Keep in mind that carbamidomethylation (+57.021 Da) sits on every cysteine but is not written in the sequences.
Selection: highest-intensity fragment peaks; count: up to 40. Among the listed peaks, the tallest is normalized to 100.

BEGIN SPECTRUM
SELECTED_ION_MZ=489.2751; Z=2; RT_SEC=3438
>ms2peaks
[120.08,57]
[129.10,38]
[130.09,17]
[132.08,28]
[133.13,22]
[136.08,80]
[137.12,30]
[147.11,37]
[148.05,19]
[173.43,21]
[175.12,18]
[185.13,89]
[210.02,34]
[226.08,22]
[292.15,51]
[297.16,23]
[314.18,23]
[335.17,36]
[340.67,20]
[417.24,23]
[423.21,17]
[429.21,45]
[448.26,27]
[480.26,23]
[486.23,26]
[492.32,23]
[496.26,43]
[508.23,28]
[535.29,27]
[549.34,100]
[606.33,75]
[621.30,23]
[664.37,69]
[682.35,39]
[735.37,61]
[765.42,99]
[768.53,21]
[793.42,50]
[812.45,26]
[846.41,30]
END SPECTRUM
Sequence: FR[+10.0083]DGPPLR[+10.0083] (99%)
Formula: C31[13C]12H68N6[15N]8O11 | Error: -0.1 ppm | Intensity explained: 45% | Bond coverage: 6 of 7 | Protein match: Eukaryotic translation initiation factor 4H (EIF4H, Q15056) | Species: Homo sapiens | Measured neutral mass: 976.536 Da
Peak labels: y1 (185.13), y4 (492.32), y5 (549.34), y6 (664.37), b2 (314.18), b3 (429.21), b4 (486.23), b5 2+ (292.15), b6 2+ (340.67), b7 (793.42), b2-NH3 (297.16), a7 (765.42), p-H2O 2+ (480.26), immonium F (120.08)

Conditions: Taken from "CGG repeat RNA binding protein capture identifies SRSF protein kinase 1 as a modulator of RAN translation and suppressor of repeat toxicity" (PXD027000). Sample from Homo sapiens. Conditions of this sample: strain: HEK293T; material: cells; extract: FLAG pull-down of PP7-tagged RNA. Enzyme used for proteolysis: trypsin. Instrument: Orbitrap Fusion, HCD.